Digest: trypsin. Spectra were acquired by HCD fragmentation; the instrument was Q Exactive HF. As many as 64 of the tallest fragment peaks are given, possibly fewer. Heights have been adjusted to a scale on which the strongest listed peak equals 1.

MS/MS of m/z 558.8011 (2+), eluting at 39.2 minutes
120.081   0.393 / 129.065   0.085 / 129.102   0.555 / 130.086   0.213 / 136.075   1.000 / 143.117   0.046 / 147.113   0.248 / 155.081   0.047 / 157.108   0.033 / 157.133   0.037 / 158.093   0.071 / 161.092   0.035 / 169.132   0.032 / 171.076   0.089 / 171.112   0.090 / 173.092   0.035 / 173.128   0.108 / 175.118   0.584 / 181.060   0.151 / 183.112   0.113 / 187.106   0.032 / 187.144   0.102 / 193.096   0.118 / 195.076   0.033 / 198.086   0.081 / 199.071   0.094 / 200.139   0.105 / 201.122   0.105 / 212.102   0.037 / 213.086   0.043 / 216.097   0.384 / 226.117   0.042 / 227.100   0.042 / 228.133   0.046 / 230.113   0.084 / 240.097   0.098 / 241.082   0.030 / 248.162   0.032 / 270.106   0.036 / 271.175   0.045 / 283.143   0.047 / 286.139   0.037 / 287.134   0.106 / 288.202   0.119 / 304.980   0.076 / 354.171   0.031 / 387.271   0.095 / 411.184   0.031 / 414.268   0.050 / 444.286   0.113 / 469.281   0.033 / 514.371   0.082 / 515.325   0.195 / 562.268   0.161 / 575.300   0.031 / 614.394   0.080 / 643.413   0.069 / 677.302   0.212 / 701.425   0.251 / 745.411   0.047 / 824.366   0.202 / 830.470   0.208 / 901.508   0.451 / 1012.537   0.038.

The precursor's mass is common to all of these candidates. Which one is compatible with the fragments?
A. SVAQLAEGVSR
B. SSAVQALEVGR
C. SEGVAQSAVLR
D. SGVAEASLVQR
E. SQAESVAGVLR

E fits best.

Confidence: confident
Fragment assignments: 157.108 (y1-H2O), 158.093 (y1-NH3), 175.118 (y1), 198.086 (b2-H2O), 199.071 (b2-NH3), 216.097 (b2), 228.133 (VAG internal), 270.106 (b3-NH3), 271.175 (y2-NH3), 287.134 (b3), 288.202 (y2), 387.271 (y3), 444.286 (y4), 515.325 (y5), 614.394 (y6), 701.425 (y7), 830.470 (y8), 901.508 (y9), 1012.537 (y10-NH3)